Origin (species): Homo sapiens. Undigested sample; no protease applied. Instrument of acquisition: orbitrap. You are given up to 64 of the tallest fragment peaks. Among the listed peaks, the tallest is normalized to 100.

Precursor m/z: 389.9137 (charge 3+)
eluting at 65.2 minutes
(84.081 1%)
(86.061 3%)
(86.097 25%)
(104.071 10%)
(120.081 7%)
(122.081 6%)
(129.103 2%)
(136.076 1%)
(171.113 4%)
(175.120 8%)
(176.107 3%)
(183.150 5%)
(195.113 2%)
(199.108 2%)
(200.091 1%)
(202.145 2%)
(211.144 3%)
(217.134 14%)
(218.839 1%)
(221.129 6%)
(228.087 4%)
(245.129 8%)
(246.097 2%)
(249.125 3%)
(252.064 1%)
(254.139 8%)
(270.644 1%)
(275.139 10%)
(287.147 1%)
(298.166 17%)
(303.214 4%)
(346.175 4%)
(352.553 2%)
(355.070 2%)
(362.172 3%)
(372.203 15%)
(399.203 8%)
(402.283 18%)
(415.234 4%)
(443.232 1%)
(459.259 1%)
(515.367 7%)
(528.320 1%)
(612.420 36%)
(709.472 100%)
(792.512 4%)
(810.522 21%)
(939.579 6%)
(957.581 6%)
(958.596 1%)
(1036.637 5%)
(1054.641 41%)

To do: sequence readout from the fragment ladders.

The precursor at m/z 389.9137 with charge 3+ has a neutral mass of 1166.719 Da.

We read the y series from the C-terminus, starting from water plus a proton (19.018):
y1 175.120: +156.102 = R
y2 303.214: +128.094 = K
y3 402.283: +99.069 = V
y4 515.367: +113.084 = L/I
y5 612.420: +97.053 = P
y6 709.472: +97.052 = P
y7 810.522: +101.050 = T
y8 957.581: +147.059 = F
y9 1054.641: +97.060 = P
From the last y ion to the whole peptide (MH+): 113.09 = L/I

b ladder as read from the N-terminus, with a proton (1.007) as the base:
b2 211.144: +210.137 = perhaps L/I + P (order unknown)
b4 459.259: +248.115 = perhaps F + T (order unknown)

For the matched peptide, LPFTPPIVKR, the calculated mass is 1166.718 Da. The masses do not tell L from I, so that choice is not read from the ladders.

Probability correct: 99%
Matched peaks: 175.12: y1+ +R, 303.21: y2+ +K, 402.28: y3+ +V, 515.37: y4+ +I, 612.42: y5+ +P, 709.47: y6+ +P, 810.52: y7+ +T, 957.58: y8+ +F, 1054.64: y9+ +P, 211.14: b2+ +LP, 459.26: b4+ +FT, 792.51: y7-H2O+, 939.58: y8-H2O+, 1036.64: y9-H2O+, 183.15: a2+, 171.11: int. TP-CO, 195.11: int. PP, 199.11: int. TP, 217.13: int. PF-CO, 221.13: int. FT-CO, 245.13: int. PF, 249.13: int. FT, 346.18: int. PFT, 443.23: int. PFTP, 84.08: Imm-K-NH3, 86.10: Imm-L/I, 120.08: Imm-F